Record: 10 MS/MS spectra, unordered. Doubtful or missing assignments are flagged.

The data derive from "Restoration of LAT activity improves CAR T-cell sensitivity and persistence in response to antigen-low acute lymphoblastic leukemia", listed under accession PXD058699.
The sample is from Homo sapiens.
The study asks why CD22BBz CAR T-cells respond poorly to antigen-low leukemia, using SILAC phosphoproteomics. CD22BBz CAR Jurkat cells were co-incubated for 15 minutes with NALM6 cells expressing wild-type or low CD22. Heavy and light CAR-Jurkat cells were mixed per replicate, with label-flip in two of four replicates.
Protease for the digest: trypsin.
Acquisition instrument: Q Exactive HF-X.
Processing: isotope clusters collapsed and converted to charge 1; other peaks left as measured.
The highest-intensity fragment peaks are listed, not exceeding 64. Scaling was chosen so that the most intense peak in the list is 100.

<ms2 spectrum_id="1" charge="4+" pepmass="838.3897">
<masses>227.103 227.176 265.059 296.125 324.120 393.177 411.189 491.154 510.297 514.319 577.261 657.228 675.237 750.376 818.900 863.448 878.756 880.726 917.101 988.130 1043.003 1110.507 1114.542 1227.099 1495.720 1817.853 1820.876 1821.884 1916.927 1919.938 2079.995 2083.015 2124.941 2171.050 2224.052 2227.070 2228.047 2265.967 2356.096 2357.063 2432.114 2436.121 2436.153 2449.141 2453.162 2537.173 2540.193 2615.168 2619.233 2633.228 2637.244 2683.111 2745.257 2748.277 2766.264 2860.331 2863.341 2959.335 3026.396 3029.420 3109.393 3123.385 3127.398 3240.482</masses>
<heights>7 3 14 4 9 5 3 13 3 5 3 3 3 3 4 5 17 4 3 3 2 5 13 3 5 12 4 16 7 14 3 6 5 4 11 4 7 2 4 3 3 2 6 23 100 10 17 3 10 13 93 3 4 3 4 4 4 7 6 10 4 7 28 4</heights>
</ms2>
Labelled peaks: 510.297 [y4], 1495.720 [y14], 1817.853 [y17 +GQH], 1916.927 [y18 +V], 2079.995 [y19 +Y], 2224.052 [y21 +GS], 2537.173 [y24 +SPE], 878.756 [y25^3 +P], 2860.331 [y27 +PE], 227.176 [b2 +LL], 2432.114 [y23-H2O], 2745.257 [y26-H2O], 3026.396 [y29-H3PO4]
Peptide call: LLPS(+79.97)PEPSPEGSYVGQHSQGLGGHYADSYLK
ID confidence: 0.70
Alternative assignments: LLPSPEPS(+79.97)PEGSYVGQHSQGLGGHYADSYLK, 0.15
Protein's organism: Homo sapiens

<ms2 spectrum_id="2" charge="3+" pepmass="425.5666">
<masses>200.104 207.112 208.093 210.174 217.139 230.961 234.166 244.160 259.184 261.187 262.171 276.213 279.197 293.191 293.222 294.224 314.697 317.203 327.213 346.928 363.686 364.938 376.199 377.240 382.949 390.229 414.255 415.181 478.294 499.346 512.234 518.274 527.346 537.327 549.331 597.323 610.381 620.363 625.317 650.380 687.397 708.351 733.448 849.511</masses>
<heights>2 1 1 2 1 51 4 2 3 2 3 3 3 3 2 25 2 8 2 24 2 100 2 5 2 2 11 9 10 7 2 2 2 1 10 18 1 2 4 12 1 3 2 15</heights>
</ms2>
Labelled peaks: 279.197 [y2 +QK(+4.03)], 478.294 [y4 +AQ], 549.331 [y5 +A], 650.380 [y6 +T], 234.166 [b2 +AR(+6.02)], 415.181 [b3 +T(+79.97)], 208.093 [b3^2], 512.234 [b4 +P], 625.317 [b5 +L], 363.686 [b6^2 +T], 261.187 [y2-H2O], 262.171 [y2-NH3], 390.229 [y3-NH3], 217.139 [b2-NH3], 317.203 [b3-H3PO4], 414.255 [b4-H3PO4], 527.346 [b5-H3PO4], 708.351 [b6-H2O], 314.697 [b6-H3PO4^2], 597.323 [a5]
Peptide call: AR(+6.02)T(+79.97)PLTAAQQK(+4.03)
ID confidence: 0.99
Precursor error: -0.7 ppm
Protein's organism: Homo sapiens
Residues the ladder does not order: A1-R2, A8-Q9, Q10-K11

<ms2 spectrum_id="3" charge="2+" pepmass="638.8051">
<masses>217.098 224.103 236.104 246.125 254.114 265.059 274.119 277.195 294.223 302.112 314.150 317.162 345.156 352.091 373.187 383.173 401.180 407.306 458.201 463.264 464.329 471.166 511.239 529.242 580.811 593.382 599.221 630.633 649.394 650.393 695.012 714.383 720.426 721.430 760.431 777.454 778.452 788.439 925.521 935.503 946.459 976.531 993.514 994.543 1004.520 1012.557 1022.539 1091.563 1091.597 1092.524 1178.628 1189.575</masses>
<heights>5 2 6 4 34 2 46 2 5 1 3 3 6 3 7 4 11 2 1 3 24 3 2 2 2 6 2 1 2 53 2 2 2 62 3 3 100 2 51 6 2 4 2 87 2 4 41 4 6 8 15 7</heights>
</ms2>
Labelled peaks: 294.223 [y2 +LR(+6.02)], 407.306 [y3 +L], 464.329 [y4 +G], 650.393 [y6 +GE], 721.430 [y7 +A], 778.452 [y8 +G], 925.521 [y9 +F], 463.264 [y9^2], 1092.524 [y10 +S(+79.97)], 1189.575 [y11 +P], 352.091 [b3 +SPS(+79.97)], 277.195 [y2-NH3], 994.543 [y10-H3PO4], 1091.597 [y11-H3PO4], 254.114 [b3-H3PO4], 401.180 [b4-H3PO4], 458.201 [b5-H3PO4], 529.242 [b6-H3PO4], 265.059 [PS(+79.97) internal]
Peptide call: SPS(+79.97)FGAGEGLLR(+6.02)
ID confidence: 0.85
Alternative assignments: S(+79.97)PSFGAGEGLLR(+6.02), 0.10
Precursor error: +0.0 ppm
Protein's organism: Homo sapiens
Residues the ladder does not order: G7-E8, L11-R12

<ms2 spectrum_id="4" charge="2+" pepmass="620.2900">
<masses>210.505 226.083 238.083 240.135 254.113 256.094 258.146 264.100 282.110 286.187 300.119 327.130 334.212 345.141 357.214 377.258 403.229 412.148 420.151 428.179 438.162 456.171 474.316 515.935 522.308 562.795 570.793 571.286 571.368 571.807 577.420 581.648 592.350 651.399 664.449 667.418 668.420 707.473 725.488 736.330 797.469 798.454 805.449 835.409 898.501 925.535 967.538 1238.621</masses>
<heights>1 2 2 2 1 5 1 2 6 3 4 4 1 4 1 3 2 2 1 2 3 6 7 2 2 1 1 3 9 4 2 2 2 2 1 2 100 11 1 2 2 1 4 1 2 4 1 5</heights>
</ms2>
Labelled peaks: 377.258 [y3 +PVR(+6.02)], 474.316 [y4 +P], 571.368 [y5 +P], 286.187 [y5^2], 668.420 [y6 +P], 797.469 [y7 +E], 898.501 [y8 +T], 651.399 [y6-NH3], 967.538 [y9-H3PO4], 345.141 [b4-H3PO4]
Peptide call: SSS(+79.97)TEPPPPVR(+6.02)
ID confidence: 0.40
Alternative assignments: S(+79.97)SSTEPPPPVR(+6.02), 0.30; SS(+79.97)STEPPPPVR(+6.02), 0.25
Protein's organism: Homo sapiens

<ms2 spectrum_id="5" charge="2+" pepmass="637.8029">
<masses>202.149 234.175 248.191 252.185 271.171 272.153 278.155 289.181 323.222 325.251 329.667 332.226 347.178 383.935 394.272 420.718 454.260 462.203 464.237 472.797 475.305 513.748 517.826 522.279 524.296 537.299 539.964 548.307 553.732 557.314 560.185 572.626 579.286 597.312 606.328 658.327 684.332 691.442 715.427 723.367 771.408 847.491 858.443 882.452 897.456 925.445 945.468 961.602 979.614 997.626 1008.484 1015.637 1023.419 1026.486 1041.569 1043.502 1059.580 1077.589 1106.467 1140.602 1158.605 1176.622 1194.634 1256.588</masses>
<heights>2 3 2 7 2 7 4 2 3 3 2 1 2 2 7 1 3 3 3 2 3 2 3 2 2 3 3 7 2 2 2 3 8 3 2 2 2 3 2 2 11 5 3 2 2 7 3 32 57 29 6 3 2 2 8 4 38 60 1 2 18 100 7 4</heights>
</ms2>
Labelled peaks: 252.185 [y2 +TK(+4.03)], 323.222 [y3 +A], 454.260 [y4 +M], 715.427 [y6 +K(+4.03)E], 278.155 [b2 +R(+6.02)D], 560.185 [b4 +S(+79.97)D], 1023.419 [b8], 234.175 [y2-H2O], 347.178 [b3-H3PO4], 462.203 [b4-H3PO4], 723.367 [b6-H3PO4], 925.445 [b8-H3PO4], 1026.486 [b9-H3PO4], 513.748 [b9-H3PO4^2], 553.732 [b9-H2O^2]
Peptide call: R(+6.02)DS(+79.97)DK(+4.03)EMATK(+4.03)
ID confidence: 0.90
Precursor error: -0.6 ppm
Protein's organism: Homo sapiens
Residues the ladder does not order: R1-D2, S3-D4, K5-E6, T9-K10

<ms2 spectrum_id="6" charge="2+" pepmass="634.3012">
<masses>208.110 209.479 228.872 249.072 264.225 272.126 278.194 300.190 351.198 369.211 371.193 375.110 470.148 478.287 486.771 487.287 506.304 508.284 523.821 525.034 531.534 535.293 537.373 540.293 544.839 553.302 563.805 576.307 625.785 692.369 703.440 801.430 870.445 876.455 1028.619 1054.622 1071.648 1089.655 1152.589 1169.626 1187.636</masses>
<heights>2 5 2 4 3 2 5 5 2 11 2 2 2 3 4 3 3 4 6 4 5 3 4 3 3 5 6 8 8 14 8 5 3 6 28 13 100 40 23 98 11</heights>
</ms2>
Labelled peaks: 278.194 [y2 +PR(+6.02)], 537.373 [y4 +PR(+6.02)], 801.430 [y6 +PS(+79.97)], 300.190 [b2 +R(+6.02)H], 703.440 [y6-H3PO4], 870.445 [y7-H3PO4], 369.211 [b3-H3PO4], 625.785 [precursor-NH3^2]
Peptide call: R(+6.02)HS(+79.97)PS(+79.97)PR(+6.02)PR(+6.02)
ID confidence: 0.75

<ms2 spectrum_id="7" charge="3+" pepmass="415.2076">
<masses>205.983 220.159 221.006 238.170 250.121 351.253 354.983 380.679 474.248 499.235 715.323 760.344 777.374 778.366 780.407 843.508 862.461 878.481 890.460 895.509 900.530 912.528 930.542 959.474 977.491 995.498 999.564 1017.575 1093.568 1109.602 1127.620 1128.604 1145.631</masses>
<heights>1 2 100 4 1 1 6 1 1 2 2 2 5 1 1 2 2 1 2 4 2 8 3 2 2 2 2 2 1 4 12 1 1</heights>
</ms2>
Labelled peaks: 238.170 [y2 +SK(+4.03)], 351.253 [y3 +L], 220.159 [y2-H2O], 843.508 [y7-H3PO4], 930.542 [y8-H3PO4], 1017.575 [y9-H3PO4], 995.498 [b9-H3PO4]
Peptide call: QSSS(+79.97)R(+6.02)FNLSK(+4.03)
ID confidence: 0.55
Alternative assignments: QSS(+79.97)SR(+6.02)FNLSK(+4.03), 0.20; QS(+79.97)SSR(+6.02)FNLSK(+4.03), 0.15
Protein's organism: Homo sapiens

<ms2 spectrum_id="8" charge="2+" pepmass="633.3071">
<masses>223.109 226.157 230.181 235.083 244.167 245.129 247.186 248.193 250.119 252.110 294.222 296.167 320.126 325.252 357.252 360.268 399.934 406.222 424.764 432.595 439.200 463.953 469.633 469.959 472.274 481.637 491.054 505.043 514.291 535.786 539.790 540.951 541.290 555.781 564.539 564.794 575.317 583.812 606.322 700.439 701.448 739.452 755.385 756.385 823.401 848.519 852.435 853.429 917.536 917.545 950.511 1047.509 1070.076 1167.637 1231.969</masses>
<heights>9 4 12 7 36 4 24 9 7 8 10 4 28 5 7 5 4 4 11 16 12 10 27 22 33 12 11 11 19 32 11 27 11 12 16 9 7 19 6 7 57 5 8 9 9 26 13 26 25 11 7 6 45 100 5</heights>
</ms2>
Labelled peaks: 472.274 [y4], 701.448 [y6 +PK(+4.03)], 848.519 [y7 +F], 424.764 [y7^2], 917.536 [y8-H3PO4], 320.126 [b3-H3PO4], 223.109 [a2]
Peptide call: SYS(+79.97)FPK(+4.03)PGHR(+6.02)
ID confidence: 0.50
Alternative assignments: S(+79.97)YSFPK(+4.03)PGHR(+6.02), 0.10

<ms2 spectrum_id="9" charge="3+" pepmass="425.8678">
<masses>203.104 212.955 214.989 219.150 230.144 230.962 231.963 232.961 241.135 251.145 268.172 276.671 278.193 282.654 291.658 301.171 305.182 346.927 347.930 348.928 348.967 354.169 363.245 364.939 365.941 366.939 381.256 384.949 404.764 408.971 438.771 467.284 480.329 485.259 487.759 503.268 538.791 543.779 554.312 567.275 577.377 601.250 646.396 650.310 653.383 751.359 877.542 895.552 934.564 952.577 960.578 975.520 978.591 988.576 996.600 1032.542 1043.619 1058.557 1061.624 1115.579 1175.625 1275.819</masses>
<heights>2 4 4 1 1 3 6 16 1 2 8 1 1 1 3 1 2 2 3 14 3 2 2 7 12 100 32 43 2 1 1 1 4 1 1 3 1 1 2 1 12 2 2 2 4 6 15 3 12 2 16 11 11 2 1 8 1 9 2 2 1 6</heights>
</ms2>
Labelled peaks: 268.172 [y2 +SR(+6.02)], 381.256 [y3 +L], 480.329 [y4 +V], 577.377 [y5 +P], 203.104 [b2 +TT], 251.145 [y2-NH3], 363.245 [y3-H2O], 646.396 [y6-H3PO4], 404.764 [y7-H3PO4^2], 975.520 [y8-H3PO4], 538.791 [y9-H3PO4^2], 601.250 [b5-H3PO4]
Peptide call: TTS(+79.97)R(+6.02)S(+79.97)PVLSR(+6.02)
ID confidence: 0.90
Precursor error: -0.6 ppm
Protein's organism: Homo sapiens
Residues the ladder does not order: S3-S5, S9-R10

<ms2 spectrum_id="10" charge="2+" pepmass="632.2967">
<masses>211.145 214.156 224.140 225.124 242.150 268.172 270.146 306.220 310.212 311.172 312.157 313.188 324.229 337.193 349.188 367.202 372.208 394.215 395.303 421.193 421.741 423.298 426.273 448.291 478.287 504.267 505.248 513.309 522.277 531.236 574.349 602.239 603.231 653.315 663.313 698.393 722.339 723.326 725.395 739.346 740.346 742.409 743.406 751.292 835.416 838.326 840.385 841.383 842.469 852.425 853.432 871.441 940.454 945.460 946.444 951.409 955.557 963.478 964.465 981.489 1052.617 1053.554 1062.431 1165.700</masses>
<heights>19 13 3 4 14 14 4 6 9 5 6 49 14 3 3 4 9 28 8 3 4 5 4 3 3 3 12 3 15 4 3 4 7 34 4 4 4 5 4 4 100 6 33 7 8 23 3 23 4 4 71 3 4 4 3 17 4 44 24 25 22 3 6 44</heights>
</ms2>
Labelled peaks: 268.172 [y2 +SR(+6.02)], 751.292 [y6], 838.326 [y7 +S], 951.409 [y8 +L], 313.188 [b3 +AIQ], 426.273 [b4 +L], 513.309 [b5 +S], 337.193 [y3-H3PO4], 394.215 [y4-H3PO4], 522.277 [y5-H3PO4], 602.239 [y5-H2O], 603.231 [y5-NH3], 653.315 [y6-H3PO4], 740.346 [y7-H3PO4], 853.432 [y8-H3PO4], 981.489 [y9-H3PO4], 531.236 [y9-H2O^2], 214.156 [IQ-CO internal], 242.150 [IQ internal]
Peptide call: AIQLSMQGS(+79.97)SR(+6.02)
ID confidence: 0.95
Precursor error: +0.2 ppm
Protein's organism: Homo sapiens
Residues the ladder does not order: A1-Q3, M6-S9, S10-R11